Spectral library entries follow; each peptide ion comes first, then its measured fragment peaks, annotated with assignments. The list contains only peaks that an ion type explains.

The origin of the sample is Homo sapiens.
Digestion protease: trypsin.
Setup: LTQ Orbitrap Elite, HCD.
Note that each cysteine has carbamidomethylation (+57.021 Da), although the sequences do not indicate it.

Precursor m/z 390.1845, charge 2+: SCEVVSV
187.108,0.15 y2-H2O
205.118,0.67 y2
220.075,0.11 a2
248.070,0.45 b2
286.176,0.07 y3-H2O
377.112,1.00 b3
458.173,0.08 b4-H2O
476.181,0.46 b4
575.247,0.09 b5
ID confidence: highly likely

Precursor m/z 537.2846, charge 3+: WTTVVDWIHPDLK
129.102,0.27 y1-H2O
130.086,0.11 y1-NH3
147.112,0.22 y1
159.092,1.00 imm. W
173.128,0.23 int TV-CO
185.091,0.13 int PD-CO
201.124,0.11 int TV
213.086,0.12 int PD
260.141,0.09 a2
260.196,0.30 y2
350.144,0.11 int HPD
472.278,0.44 y4
591.320,0.16 y5-H2O
609.330,0.19 y5
722.420,0.18 y6
908.481,0.09 y7
1023.522,0.23 y8
1122.597,0.23 y9
ID confidence: almost certain

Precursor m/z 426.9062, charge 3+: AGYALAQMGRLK
129.066,0.14 b2
129.102,0.09 y1-H2O
130.086,0.06 y1-NH3
136.076,1.00 imm. Y
147.112,0.10 y1
157.133,0.23 int AL-CO
185.129,0.19 int AL
193.097,0.23 int GY-CO
200.103,0.05 int AQ
207.112,0.12 int YA-CO
221.092,0.17 int GY
235.108,0.14 int YA
256.166,0.03 int ALA
260.197,0.05 y2
292.129,0.29 b3
313.187,0.02 int LAQ
335.172,0.02 a4
348.191,0.04 int YAL
358.201,0.12 y6-NH3++
363.165,0.04 b4
366.711,0.04 y6++
384.225,0.02 int ALAQ
402.231,0.16 y7++
405.214,0.02 int GYAL
456.297,0.02 y4-NH3
458.773,0.10 y8++
473.319,0.20 y4
494.293,0.15 y9++
575.820,0.02 y10++
587.327,0.04 y5-NH3
604.358,0.34 y5
715.393,0.09 y6-NH3
732.416,0.27 y6
786.426,0.08 y7-NH3
803.454,0.48 y7
916.538,0.12 y8
987.569,0.09 y9
ID confidence: almost certain